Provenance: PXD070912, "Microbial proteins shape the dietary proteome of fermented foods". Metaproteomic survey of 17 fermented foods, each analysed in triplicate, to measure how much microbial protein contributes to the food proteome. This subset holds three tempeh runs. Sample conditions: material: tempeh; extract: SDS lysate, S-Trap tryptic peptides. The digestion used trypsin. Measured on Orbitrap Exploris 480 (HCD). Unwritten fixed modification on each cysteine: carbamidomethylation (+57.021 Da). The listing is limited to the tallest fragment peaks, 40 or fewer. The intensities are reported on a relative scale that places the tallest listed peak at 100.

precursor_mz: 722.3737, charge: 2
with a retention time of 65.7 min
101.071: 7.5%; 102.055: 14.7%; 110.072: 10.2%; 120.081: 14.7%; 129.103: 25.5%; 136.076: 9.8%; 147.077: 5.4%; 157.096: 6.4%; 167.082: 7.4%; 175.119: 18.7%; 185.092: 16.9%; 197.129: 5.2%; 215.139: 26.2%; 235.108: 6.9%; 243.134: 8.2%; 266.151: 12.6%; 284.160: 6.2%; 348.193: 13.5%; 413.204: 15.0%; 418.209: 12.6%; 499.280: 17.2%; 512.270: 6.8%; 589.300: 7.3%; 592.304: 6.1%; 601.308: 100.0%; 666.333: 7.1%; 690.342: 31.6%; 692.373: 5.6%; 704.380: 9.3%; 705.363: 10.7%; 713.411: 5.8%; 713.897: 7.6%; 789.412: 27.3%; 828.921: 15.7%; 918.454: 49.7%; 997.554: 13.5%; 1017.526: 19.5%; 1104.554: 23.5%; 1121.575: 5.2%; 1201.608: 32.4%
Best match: ELPSVEVTEEGVR
Match probability: 0.99
Competing matches: none
Mass error: +5.2 ppm | Matched intensity: 72% | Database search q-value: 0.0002 | Precursor neutral mass: 1442.733 Da
What each peak is: {"y1": 175.119, "y5": 589.300, "y6": 690.342, "y7": 789.412, "y8": 918.454, "y9": 1017.526, "y10": 1104.554, "y11": 1201.608, "y11²⁺": 601.308, "b2": 243.134, "y11-H2O²⁺": 592.304, "a1": 102.055, "a2": 215.139, "internal GV-CO": 129.103, "internal GV": 157.096, "internal PS-H2O": 167.082, "internal PS": 185.092, "internal PSV-H2O": 266.151, "internal PSV": 284.160, "internal PSVE": 413.204, "internal PSVEV": 512.270}